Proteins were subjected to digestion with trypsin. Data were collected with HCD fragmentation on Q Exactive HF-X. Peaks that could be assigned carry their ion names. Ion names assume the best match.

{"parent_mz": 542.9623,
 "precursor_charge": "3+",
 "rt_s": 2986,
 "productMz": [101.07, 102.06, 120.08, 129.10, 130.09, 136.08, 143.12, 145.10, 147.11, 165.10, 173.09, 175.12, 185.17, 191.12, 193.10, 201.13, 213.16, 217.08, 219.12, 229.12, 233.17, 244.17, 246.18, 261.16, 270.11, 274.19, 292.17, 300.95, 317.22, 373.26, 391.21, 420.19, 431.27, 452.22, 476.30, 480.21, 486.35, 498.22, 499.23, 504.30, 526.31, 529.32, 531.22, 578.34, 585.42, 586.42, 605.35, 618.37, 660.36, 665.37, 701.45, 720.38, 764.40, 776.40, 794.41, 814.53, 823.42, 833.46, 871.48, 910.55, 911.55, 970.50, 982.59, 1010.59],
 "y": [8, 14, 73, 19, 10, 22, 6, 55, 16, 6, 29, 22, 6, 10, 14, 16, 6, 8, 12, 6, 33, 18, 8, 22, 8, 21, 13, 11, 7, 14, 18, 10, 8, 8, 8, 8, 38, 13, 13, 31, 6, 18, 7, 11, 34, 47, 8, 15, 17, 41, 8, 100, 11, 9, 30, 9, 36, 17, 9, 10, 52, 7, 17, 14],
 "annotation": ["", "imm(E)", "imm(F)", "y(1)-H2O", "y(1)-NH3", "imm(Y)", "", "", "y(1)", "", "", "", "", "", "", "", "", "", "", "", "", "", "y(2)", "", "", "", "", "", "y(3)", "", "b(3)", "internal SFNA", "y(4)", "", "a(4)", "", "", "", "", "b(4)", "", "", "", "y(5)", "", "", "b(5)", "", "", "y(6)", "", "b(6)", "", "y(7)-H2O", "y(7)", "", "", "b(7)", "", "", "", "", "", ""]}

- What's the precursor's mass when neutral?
  1625.865 Da, calculated as (m/z − 1.00728) × 3.

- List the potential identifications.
  RYAITDLESFNAVK
Assignment confidence: 99%
Likely also present: IFYMSVAPR [z=2] - y(1) at 175.12; b(2) at 261.16; y(5) at 529.32; y(6) at 660.36; y(7) at 823.42; y(8) at 970.50